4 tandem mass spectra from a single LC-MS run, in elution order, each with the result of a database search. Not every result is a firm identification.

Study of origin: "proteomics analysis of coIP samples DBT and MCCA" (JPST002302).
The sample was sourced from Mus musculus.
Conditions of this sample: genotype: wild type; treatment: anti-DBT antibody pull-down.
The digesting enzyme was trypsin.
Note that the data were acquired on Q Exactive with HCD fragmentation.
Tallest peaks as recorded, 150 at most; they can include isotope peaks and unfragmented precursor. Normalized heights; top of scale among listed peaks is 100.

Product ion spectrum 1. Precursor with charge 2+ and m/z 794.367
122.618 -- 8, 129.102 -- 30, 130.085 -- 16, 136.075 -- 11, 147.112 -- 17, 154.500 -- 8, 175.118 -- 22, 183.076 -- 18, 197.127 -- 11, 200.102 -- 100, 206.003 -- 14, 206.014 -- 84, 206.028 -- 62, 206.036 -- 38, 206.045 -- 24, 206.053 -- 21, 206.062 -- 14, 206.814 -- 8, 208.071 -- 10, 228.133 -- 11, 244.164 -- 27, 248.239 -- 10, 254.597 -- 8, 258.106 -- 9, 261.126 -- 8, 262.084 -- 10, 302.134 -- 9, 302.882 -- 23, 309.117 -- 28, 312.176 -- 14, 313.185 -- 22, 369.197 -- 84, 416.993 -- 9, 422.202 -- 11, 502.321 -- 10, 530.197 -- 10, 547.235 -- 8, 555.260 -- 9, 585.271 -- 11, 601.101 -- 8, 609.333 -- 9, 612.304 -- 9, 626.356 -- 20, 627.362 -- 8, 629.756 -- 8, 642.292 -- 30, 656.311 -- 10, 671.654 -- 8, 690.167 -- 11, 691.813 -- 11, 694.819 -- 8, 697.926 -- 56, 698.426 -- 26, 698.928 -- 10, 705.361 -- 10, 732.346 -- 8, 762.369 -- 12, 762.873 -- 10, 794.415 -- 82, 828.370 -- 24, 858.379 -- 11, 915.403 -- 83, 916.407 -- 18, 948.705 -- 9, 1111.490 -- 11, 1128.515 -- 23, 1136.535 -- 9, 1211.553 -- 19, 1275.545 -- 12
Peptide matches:
* AQIM[Oxidation]NVSWSADH[Carbamidomethyl]R | 70%
Peak labels: 175.118 (y1), 369.197 (y2), 555.260 (y4), 642.292 (y5), 828.370 (y6), 915.403 (y7), 1128.515 (y9), 1275.545 (y10), 694.819 (y11++), 200.102 (b2), 313.185 (b3), 1111.490 (y9-NH3), 1211.553 (y10-CH4SO), 183.076 (b2-NH3), 609.333 (b6-CH4SO), 762.369 (precursor-CH4SO++), 762.873 (precursor-CH4SO++ isotope), 916.407 (y7 isotope)

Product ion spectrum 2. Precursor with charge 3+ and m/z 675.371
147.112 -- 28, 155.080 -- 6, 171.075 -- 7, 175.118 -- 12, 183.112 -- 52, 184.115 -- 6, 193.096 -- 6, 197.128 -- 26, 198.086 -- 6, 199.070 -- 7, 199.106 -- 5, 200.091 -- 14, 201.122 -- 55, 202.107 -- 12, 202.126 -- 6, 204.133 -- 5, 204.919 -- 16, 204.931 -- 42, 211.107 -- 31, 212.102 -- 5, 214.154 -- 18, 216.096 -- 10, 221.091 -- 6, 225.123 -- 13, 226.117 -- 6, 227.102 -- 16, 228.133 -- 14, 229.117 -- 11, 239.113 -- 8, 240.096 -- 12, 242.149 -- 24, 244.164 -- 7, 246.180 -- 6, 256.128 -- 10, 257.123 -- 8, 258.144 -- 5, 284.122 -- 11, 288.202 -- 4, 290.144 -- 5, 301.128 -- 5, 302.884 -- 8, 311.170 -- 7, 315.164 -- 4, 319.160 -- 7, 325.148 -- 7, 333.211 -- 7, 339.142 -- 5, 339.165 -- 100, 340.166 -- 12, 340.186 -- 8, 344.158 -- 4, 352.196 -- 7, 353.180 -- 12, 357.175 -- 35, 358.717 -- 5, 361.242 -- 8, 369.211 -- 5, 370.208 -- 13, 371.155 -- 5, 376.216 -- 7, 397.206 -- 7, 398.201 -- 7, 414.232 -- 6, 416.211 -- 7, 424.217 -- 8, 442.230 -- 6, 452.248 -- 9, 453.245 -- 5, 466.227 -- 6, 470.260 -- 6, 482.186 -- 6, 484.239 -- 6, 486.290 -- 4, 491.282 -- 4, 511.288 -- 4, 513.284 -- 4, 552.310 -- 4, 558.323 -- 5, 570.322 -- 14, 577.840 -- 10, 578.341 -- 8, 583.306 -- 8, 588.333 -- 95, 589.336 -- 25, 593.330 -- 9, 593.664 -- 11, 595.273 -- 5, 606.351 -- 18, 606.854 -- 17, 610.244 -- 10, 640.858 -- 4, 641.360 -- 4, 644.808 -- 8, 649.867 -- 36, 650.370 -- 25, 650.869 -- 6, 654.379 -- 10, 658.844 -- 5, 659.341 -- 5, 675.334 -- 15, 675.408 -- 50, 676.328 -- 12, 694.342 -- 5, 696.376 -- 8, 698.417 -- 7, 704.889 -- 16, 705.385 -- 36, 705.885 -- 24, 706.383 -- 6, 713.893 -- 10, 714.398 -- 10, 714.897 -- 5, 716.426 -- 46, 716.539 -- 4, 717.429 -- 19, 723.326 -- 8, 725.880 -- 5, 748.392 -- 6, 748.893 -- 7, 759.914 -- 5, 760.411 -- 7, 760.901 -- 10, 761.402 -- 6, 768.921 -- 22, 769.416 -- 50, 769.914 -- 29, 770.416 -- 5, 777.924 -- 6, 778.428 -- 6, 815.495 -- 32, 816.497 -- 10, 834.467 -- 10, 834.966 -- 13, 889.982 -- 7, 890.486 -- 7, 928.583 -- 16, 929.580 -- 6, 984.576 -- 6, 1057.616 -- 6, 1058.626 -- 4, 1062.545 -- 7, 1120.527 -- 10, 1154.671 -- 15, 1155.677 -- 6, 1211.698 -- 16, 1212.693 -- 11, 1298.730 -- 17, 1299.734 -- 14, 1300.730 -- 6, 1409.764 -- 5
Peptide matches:
* EVQLQQSGPELVKPGTSVK | 75%
Peak labels: 147.112 (y1), 246.180 (y2), 333.211 (y3), 491.282 (y5), 588.333 (y6), 716.426 (y7), 358.717 (y7++), 815.495 (y8), 928.583 (y9), 1057.616 (y10), 1154.671 (y11), 577.840 (y11++), 1211.698 (y12), 606.351 (y12++), 1298.730 (y13), 649.867 (y13++), 713.893 (y14++), 777.924 (y15++), 834.467 (y16++), 229.117 (b2), 357.175 (b3), 470.260 (b4), 570.322 (y6-H2O), 698.417 (y7-H2O), 640.858 (y13-H2O++), 1409.764 (y14-NH3), 704.889 (y14-H2O++), 705.385 (y14-NH3++), 768.921 (y15-H2O++), 769.416 (y15-NH3++), 211.107 (b2-H2O), 339.165 (b3-H2O), 452.248 (b4-H2O), 201.122 (a2), 155.080 (int GP), 198.086 (int QS-H2O), 199.106 (int PE-CO), 214.154 (int QL-CO), 216.096 (int QS), 227.102 (int PE), 228.133 (int VQ), 242.149 (int QL), 256.128 (int PGT), 257.123 (int QQ), 284.122 (int GPE), 340.186 (int PEL), 344.158 (int QQS), 370.208 (int QLQ), 371.155 (int SGPE), 397.206 (int GPEL), 442.230 (int PGTSV), 202.126 (a2 isotope), 340.166 (b3-H2O isotope), 578.341 (y11++ isotope), 589.336 (y6 isotope), 606.854 (y12++ isotope), 641.360 (y13-H2O++ isotope), 650.370 (y13++ isotope), 650.869 (y13++ 2nd isotope), 705.885 (y14-NH3++ isotope), 706.383 (y14-NH3++ 2nd isotope), 714.398 (y14++ isotope), 714.897 (y14++ 2nd isotope), 717.429 (y7 isotope), 769.914 (y15-NH3++ isotope), 770.416 (y15-NH3++ 2nd isotope), 778.428 (y15++ isotope), 816.497 (y8 isotope), 834.966 (y16++ isotope), 929.580 (y9 isotope), 1058.626 (y10 isotope), 1155.677 (y11 isotope), 1212.693 (y12 isotope), 1299.734 (y13 isotope), 1300.730 (y13 2nd isotope)

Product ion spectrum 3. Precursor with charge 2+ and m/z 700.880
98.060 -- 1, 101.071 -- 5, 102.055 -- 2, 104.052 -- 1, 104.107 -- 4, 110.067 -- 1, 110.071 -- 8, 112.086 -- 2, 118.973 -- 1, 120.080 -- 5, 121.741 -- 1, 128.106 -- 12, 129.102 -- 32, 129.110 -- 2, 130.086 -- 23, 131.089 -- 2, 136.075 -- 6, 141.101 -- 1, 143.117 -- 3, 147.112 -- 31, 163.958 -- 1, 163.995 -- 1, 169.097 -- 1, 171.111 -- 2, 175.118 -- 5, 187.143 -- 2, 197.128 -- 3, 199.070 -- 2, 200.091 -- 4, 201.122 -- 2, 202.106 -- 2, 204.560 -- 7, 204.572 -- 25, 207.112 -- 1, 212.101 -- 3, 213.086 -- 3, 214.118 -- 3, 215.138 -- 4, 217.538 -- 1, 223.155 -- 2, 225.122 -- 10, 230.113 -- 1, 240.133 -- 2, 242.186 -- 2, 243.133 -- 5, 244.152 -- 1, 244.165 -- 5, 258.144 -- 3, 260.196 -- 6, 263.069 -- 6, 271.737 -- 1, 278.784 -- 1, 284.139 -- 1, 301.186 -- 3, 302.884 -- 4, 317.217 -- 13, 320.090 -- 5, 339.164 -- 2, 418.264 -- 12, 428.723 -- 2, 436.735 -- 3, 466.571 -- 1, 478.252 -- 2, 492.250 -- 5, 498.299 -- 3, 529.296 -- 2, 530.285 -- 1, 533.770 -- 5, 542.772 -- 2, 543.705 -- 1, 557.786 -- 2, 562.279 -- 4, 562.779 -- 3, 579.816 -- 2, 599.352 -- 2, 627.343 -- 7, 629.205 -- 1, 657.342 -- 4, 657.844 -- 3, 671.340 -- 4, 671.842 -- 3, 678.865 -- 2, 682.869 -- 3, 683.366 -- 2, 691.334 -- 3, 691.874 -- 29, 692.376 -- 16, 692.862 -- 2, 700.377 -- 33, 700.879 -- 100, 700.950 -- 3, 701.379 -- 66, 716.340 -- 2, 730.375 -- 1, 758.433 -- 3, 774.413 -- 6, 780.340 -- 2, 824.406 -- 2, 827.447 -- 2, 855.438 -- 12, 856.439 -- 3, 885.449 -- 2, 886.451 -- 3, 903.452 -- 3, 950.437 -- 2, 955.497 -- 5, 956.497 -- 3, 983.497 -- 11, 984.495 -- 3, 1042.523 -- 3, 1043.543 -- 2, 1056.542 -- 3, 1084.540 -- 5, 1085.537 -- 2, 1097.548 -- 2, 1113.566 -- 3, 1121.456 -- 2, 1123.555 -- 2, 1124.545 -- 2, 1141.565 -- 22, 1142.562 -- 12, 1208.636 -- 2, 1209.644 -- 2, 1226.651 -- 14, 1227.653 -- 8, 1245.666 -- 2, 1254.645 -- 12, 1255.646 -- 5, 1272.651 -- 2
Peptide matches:
* [Acetyl]-ISVREPMQTGIK | 85%
Intensity explained: 71%
Bonds covered: 10 of 11
Peak labels: 147.112 (y1), 260.196 (y2), 317.217 (y3), 418.264 (y4), 774.413 (y7), 903.452 (y8), 530.285 (y9++), 579.816 (y10++), 1245.666 (y11), 243.133 (b2), 498.299 (b4), 627.343 (b5), 855.438 (b7), 983.497 (b8), 492.250 (b8++), 1084.540 (b9), 542.772 (b9++), 1141.565 (b10), 1254.645 (b11), 129.102 (y1-H2O), 130.086 (y1-NH3), 242.186 (y2-H2O), 529.296 (y5-NH3), 885.449 (y8-H2O), 1042.523 (y9-NH3), 225.122 (b2-H2O), 533.770 (b9-H2O++), 1123.555 (b10-H2O), 562.279 (b10-H2O++), 128.106 (a1), 215.138 (a2), 599.352 (a5), 955.497 (a8), 1056.542 (a9), 1113.566 (a10), 1226.651 (a11), 691.874 (precursor-H2O++), 700.879 (precursor++), 143.117 (int GI-CO), 171.111 (int GI), 212.101 (int QT-H2O), 230.113 (int QT), 101.071 (Imm-Q), 102.055 (Imm-E), 104.052 (Imm-M), 112.086 (Imm-R-NH3), 129.110 (a1 isotope), 131.089 (y1-NH3 isotope), 562.779 (b10-H2O++ isotope), 692.376 (precursor-H2O++ isotope), 701.379 (precursor++ isotope), 856.439 (b7 isotope), 956.497 (a8 isotope), 984.495 (b8 isotope), 1085.537 (b9 isotope), 1142.562 (b10 isotope), 1227.653 (a11 isotope), 1255.646 (b11 isotope)

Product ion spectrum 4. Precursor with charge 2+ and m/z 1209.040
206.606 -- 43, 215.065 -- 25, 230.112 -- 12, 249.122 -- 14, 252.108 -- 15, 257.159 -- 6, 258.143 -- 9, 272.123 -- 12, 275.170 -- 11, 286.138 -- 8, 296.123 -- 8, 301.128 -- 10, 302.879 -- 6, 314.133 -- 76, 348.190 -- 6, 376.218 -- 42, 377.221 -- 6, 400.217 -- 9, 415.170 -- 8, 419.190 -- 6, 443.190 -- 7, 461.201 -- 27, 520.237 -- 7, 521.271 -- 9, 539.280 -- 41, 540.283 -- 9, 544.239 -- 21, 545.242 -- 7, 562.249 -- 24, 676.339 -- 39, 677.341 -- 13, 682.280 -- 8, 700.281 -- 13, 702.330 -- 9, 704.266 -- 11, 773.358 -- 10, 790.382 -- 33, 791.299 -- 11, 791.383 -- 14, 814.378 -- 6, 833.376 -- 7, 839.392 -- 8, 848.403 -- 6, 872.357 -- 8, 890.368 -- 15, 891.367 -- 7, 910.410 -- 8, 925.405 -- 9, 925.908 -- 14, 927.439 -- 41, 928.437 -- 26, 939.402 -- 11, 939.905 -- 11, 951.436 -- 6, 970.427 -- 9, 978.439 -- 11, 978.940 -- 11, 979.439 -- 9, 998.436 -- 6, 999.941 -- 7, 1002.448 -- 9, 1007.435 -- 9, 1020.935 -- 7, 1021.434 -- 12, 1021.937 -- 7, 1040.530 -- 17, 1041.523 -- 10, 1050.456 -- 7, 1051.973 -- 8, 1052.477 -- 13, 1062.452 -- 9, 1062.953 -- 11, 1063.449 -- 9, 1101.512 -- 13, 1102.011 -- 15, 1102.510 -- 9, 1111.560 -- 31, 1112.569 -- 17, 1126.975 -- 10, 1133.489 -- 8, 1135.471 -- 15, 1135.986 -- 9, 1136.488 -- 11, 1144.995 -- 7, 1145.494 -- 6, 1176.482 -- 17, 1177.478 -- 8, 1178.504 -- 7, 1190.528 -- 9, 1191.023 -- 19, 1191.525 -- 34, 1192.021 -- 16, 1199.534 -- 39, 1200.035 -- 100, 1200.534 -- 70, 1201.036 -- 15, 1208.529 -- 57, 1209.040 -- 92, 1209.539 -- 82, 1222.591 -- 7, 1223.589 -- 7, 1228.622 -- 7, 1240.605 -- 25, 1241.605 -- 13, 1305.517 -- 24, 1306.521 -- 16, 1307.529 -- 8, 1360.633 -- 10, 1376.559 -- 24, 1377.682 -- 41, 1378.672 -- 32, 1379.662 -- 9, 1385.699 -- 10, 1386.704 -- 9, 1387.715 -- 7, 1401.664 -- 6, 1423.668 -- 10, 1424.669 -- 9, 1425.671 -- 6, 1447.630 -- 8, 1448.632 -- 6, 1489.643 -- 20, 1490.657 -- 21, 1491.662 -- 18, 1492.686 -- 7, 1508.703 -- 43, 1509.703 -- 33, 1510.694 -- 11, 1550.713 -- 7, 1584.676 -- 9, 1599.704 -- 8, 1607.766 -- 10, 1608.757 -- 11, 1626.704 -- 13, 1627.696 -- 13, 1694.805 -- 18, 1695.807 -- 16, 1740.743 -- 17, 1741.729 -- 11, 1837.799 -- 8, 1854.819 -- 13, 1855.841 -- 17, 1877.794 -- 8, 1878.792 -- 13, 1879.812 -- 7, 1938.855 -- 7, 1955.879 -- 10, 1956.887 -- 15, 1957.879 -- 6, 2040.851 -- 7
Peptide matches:
* [Carbamyl]-GDVFTC[Carbamidomethyl]SVMHEALHNHYTQK | 60%
Peak labels: 275.170 (y2), 376.218 (y3), 539.280 (y4), 676.339 (y5), 790.382 (y6), 927.439 (y7), 1040.530 (y8), 1111.560 (y9), 1240.605 (y10), 1508.703 (y12), 1607.766 (y13), 1694.805 (y14), 1854.819 (y15), 1955.879 (y16), 978.439 (y16++), 1051.973 (y17++), 1101.512 (y18++), 1878.792 (b16), 1021.434 (b17++), 257.159 (y2-H2O), 258.143 (y2-NH3), 521.271 (y4-H2O), 773.358 (y6-NH3), 910.410 (y7-NH3), 1222.591 (y10-H2O), 1223.589 (y10-NH3), 1360.633 (y11-NH3), 839.392 (y14-NH3++), 1837.799 (y15-NH3), 1938.855 (y16-NH3), 1126.975 (b19-H2O++), 1200.035 (precursor-H2O++), 1209.040 (precursor++), 230.112 (int TQ), 249.122 (int FT), 252.108 (int HN), 301.128 (int HY), 348.190 (int VFT), 415.170 (int NHY), 377.221 (y3 isotope), 540.283 (y4 isotope), 677.341 (y5 isotope), 791.383 (y6 isotope), 928.437 (y7 isotope), 978.940 (y16++ isotope), 979.439 (y16++ 2nd isotope), 1021.937 (b17++ isotope), 1052.477 (y17++ isotope), 1102.011 (y18++ isotope), 1102.510 (y18++ 2nd isotope), 1112.569 (y9 isotope), 1200.534 (precursor-H2O++ isotope), 1201.036 (precursor-H2O++ 2nd isotope), 1209.539 (precursor++ isotope), 1241.605 (y10 isotope), 1509.703 (y12 isotope), 1510.694 (y12 2nd isotope), 1608.757 (y13 isotope), 1695.807 (y14 isotope), 1956.887 (y16 isotope), 1957.879 (y16 2nd isotope)